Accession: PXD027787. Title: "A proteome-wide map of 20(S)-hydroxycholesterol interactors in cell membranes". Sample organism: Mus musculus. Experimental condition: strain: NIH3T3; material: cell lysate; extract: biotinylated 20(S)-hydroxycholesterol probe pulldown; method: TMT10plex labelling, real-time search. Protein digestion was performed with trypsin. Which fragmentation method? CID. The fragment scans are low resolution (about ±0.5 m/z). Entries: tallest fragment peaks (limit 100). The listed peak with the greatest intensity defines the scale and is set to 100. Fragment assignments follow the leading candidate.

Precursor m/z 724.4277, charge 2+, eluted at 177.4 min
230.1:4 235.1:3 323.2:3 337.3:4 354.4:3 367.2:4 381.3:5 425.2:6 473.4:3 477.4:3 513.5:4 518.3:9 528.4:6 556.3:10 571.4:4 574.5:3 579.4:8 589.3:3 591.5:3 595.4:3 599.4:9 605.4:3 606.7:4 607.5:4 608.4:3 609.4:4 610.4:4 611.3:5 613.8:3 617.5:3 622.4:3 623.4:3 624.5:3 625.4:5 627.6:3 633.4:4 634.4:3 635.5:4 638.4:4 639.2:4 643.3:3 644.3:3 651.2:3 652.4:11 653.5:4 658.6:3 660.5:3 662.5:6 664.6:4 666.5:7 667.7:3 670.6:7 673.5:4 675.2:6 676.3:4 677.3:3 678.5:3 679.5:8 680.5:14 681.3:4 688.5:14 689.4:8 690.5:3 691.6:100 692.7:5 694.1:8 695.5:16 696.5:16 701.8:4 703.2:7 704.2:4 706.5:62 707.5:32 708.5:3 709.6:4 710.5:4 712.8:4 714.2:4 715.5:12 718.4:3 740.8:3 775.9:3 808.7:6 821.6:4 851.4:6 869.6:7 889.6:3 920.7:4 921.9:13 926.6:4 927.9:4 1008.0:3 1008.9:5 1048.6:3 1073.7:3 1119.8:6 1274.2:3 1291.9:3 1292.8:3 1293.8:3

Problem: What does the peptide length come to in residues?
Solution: Its length is 11 residues.

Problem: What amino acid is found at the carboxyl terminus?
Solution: Arginine, R.

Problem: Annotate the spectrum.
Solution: 528.4 [b3]; 579.4 [y5]; 599.4 [a4]; 609.4 [b4-H2O]; 627.6 [b4]; 715.5 [parent-H2O^2]; 821.6 [y7]; 869.6 [b6]; 920.7 [y8]; 926.6 [b7]; 1048.6 [y9]; 1073.7 [b8]; 1119.8 [y10]

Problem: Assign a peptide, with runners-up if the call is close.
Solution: (+229.16)-VAQVLEGFISR
Probability correct: 99%

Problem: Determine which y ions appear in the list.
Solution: y5, y7, y8, y9 and y10.